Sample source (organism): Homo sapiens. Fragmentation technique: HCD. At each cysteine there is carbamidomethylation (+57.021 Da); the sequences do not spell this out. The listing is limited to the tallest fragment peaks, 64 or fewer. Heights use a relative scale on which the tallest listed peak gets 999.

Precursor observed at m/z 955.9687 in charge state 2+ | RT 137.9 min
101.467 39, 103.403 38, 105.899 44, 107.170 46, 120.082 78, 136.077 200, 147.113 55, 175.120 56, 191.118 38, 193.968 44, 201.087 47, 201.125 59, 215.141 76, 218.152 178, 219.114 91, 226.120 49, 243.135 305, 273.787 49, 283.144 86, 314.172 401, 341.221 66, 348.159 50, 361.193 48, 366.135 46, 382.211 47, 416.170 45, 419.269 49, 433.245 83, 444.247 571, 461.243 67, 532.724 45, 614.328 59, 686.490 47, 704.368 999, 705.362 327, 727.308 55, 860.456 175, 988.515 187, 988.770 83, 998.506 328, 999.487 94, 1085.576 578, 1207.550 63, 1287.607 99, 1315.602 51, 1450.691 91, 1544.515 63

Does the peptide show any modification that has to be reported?
No, none to report.

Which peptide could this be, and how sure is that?
LEAFYSDPQGVPYPEAK
Est. probability: 99%

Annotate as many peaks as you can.
120.082 F immonium | 136.077 Y immonium | 147.113 y1+ | 191.118 int(AF-CO) | 201.087 int(EA) | 201.125 y2-NH3+ | 215.141 a2+ | 218.152 y2+ | 219.114 int(AF) | 226.120 int(PQ) | 243.135 b2+ | 283.144 int(PQG) | 314.172 b3+ | 348.159 int(EAF) | 382.211 int(PQGV) | 433.245 a4+ | 444.247 y4+ | 461.243 b4+ | 704.368 y6+ | 860.456 y8+ | 988.515 y9+ | 1085.576 y10+ | 1450.691 y13+